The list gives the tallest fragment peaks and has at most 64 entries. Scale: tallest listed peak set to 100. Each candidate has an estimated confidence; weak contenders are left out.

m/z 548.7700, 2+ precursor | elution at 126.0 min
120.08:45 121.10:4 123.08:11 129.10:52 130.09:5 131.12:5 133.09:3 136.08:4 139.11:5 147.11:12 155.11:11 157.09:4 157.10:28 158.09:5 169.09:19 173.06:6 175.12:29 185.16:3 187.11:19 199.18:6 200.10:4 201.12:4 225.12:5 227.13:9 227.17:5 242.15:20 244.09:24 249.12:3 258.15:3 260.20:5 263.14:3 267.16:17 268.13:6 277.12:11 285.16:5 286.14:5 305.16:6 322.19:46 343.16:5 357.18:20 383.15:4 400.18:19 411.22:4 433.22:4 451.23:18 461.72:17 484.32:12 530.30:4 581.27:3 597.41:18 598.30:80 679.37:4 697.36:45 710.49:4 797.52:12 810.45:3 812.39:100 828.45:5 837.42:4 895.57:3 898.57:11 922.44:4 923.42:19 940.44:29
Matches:
* (carb)-LQDVFEFR 99%
Modifications: carbamylation on the N-terminus; Monoisotopic mass: 1095.5349 Da; Share of listed intensity explained: 67%; Backbone bonds with an ion: 7 of 7; Protein: Bromodomain-containing protein 2 (BRD2, P25440); Taxon: Homo sapiens; Neutral mass: 1095.525 Da
Fragment annotation: y1 = 175.12; y2 = 322.19; y3 = 451.23; y4 = 598.30; y5 = 697.36; y6 = 812.39; y7 = 940.44; b1 = 157.10; b2 = 285.16; b3 = 400.18; b7 = 922.44; y1-NH3 = 158.09; y2-NH3 = 305.16; y3-H2O = 433.22; y4-NH3 = 581.27; y7-NH3 = 923.42; y7-H2O^2+ = 461.72; b2-NH3 = 268.13; b3-NH3 = 383.15; a1 = 129.10; int QD = 244.09; int FE-CO = 249.12; int FE = 277.12; int QDV = 343.16; immonium F = 120.08

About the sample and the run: The sample is from Homo sapiens. Experimental condition: run type: fraction series; strain: HEK293; material: cells; dose: 1 mg peptide; fraction: 01. Proteins were digested with trypsin. Fragmentation type: HCD.